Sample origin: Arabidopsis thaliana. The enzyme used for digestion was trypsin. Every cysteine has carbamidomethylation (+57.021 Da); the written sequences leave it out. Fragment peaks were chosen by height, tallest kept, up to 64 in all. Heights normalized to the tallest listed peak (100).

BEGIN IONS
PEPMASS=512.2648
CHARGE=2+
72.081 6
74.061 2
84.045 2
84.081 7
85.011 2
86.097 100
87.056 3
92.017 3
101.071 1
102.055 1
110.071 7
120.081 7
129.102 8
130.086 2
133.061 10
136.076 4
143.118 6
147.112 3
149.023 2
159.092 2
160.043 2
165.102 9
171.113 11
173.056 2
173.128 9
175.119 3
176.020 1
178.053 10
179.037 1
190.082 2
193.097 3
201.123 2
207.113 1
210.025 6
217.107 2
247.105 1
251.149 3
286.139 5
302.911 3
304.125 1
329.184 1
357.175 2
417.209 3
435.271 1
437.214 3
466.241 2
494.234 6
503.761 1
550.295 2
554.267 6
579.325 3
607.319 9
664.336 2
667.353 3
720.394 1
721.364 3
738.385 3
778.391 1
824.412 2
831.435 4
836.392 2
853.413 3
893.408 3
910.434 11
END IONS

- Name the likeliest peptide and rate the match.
  IGDALHIGGGN, 99%

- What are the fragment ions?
  133.061 -> y_1; 190.082 -> y_2; 247.105 -> y_3; 304.125 -> y_4; 417.209 -> y_5; 554.267 -> y_6; 667.353 -> y_7; 738.385 -> y_8; 853.413 -> y_9; 910.434 -> y_10; 171.113 -> b_2; 286.139 -> b_3; 357.175 -> b_4; 607.319 -> b_6; 720.394 -> b_7; 173.056 -> y_2-NH3; 721.364 -> y_8-NH3; 836.392 -> y_9-NH3; 893.408 -> y_10-NH3; 143.118 -> a_2; 329.184 -> a_4; 579.325 -> a_6; 251.149 -> internal LH; 435.271 -> internal ALHI; 437.214 -> internal DALH; 86.097 -> Imm-L/I; 87.056 -> Imm-N; 110.071 -> Imm-H

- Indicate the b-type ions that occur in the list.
  b2, b3, b4, b6 and b7.

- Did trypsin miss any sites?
  None present.